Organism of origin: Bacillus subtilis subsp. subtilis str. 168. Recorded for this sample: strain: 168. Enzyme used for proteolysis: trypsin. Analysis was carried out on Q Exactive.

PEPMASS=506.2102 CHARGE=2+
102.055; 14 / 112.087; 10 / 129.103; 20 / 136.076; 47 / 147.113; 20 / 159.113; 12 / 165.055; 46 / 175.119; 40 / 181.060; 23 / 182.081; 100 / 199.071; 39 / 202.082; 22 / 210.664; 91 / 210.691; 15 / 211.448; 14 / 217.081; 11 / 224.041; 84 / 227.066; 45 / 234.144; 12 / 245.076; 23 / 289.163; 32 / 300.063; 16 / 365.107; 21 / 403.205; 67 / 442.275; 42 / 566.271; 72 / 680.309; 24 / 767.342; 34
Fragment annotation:
- y1, 175.119
- y2, 289.163
- y3, 403.205
- y4, 566.271
- y5, 680.309
- y6, 767.342
- b2, 245.076
- b2-H2O, 227.066
- a1, 102.055
- a2, 217.081
- internal SN, 202.082
- immonium R-NH3, 112.087
- immonium Y, 136.076
Assignment: EDSNYNNR
Certainty: 0.99
Modified residues: none | Elemental formula: C39H58N14O18 | Intensity explained: 44% | Cleavages seen: 6 of 7 | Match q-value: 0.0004 | From protein: Two-component system WalR/WalK regulatory protein YycH (yycH, Q794W0) | Location: 253-260 | Measured neutral mass: 1010.406 Da | Order not fixed by the main ion series: E1-D2